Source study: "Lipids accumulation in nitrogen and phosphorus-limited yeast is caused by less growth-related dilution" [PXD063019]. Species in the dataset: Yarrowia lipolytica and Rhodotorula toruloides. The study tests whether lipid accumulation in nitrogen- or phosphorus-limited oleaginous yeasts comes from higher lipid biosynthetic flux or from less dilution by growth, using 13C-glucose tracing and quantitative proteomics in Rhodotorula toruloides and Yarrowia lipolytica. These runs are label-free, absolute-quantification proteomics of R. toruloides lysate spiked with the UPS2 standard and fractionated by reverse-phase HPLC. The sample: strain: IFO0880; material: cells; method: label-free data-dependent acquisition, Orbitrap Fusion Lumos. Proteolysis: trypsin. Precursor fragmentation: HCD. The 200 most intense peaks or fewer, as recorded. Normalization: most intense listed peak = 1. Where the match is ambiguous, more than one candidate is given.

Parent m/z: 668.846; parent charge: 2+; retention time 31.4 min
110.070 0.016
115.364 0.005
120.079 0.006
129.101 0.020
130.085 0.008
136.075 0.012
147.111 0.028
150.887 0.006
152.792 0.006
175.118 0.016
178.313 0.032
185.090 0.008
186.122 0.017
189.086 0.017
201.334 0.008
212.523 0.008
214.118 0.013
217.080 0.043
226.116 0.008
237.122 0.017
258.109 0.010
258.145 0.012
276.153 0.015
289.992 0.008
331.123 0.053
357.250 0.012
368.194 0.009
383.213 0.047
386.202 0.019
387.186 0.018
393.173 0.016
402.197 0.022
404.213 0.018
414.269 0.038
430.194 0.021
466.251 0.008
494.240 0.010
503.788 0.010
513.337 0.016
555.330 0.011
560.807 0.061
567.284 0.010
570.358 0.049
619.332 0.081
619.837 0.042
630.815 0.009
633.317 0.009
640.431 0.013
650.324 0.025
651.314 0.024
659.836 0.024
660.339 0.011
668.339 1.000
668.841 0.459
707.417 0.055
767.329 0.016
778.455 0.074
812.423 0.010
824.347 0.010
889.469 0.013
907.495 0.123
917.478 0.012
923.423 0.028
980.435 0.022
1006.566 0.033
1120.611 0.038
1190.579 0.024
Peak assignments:
mz,ion
110.070,imm. H
129.101,y(1)-H2O
130.085,y(1)-NH3
147.111,y(1)
186.122,int. NV-CO
189.086,a(2)
214.118,int. NV
217.080,b(2)
331.123,b(3)
357.250,y(3)
402.197,a(4)
414.269,y(4)
430.194,b(4)
503.788,y(10)++
513.337,y(5)
560.807,y(11)++
570.358,y(6)
659.836,precursor-H2O++
660.339,precursor-H2O++ 13C
668.841,precursor++
707.417,y(7)
767.329,b(7)
778.455,y(8)
824.347,b(8)
907.495,y(9)
923.423,b(9)
980.435,b(10)
1006.566,y(10)
1120.611,y(11)
1190.579,b(12)
Best match: SENVEAHGVGPLK 99%
Modifications: none; Theoretical neutral mass: 1335.6783 Da; Intensity explained: 46%; Observed mass: 1335.677 Da; Order not fixed by the main ion series: S1-E2, P11-L12